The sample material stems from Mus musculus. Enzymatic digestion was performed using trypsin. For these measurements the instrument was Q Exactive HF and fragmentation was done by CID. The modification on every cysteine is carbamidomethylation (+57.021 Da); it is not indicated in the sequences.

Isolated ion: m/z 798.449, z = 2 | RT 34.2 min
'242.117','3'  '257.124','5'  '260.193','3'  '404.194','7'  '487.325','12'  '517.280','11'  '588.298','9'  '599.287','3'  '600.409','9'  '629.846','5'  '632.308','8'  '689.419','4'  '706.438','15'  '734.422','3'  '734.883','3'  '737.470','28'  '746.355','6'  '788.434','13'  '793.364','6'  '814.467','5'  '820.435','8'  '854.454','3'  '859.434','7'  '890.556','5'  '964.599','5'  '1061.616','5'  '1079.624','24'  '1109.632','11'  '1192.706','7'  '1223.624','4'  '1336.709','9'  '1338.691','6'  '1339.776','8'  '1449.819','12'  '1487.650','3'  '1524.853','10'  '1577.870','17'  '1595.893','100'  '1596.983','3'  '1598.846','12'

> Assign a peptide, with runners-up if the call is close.
AGQFLDNIHINLLK, 99%

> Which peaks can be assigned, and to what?
260.193 y2 | 487.325 y4 | 600.409 y5 | 737.470 y6 | 964.599 y8 | 1079.624 y9 | 1192.706 y10 | 1339.776 y11 | 734.422 y12++ | 1524.853 y13 | 257.124 b3 | 404.194 b4 | 517.280 b5 | 632.308 b6 | 746.355 b7 | 859.434 b8 | 1223.624 b11 | 1336.709 b12 | 1061.616 y9-H2O | 1449.819 y12-H2O | 1595.893 p